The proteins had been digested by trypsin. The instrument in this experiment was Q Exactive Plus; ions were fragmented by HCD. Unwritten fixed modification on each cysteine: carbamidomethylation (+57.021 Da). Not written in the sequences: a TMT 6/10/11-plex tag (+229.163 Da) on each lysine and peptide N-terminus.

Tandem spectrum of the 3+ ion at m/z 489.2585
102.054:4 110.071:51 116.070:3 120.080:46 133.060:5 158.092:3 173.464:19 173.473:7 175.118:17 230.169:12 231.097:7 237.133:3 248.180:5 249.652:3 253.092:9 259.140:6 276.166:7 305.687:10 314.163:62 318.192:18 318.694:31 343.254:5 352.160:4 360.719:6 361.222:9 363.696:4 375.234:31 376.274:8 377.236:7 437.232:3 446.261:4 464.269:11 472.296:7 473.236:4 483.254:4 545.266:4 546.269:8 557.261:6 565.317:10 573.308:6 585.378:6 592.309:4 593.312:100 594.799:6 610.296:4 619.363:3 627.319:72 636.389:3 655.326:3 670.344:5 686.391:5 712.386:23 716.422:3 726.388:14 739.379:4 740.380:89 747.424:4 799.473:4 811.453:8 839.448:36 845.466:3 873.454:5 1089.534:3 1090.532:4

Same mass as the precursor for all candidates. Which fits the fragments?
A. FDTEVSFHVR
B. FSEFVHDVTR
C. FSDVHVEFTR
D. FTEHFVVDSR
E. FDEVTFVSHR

B, i.e. FSEFVHDVTR.

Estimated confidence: firm, 99%
Ion assignments:
175.12: y1 +R
276.17: y2 +T
375.23: y3 +V
627.32: y5 +HD
314.16: y5++
726.39: y6 +V
363.70: y6++
873.45: y7 +F
437.23: y7++
1089.53: y9 +SE
545.27: y9++
377.24: b1 +F
464.27: b2 +S
593.31: b3 +E
740.38: b4 +F
839.45: b5 +V
546.27: b7++ +HD
158.09: y1-NH3
259.14: y2-NH3
473.24: y4-NH3
610.30: y5-NH3
446.26: b2-H2O
565.32: a3
712.39: a4
811.45: a5
483.25: parent-H2O+++
237.13: int VH
253.09: int HD
352.16: int VHD
102.05: imm(E)
110.07: imm(H)
120.08: imm(F)
230.17: intact tag
1090.53: y9 iso1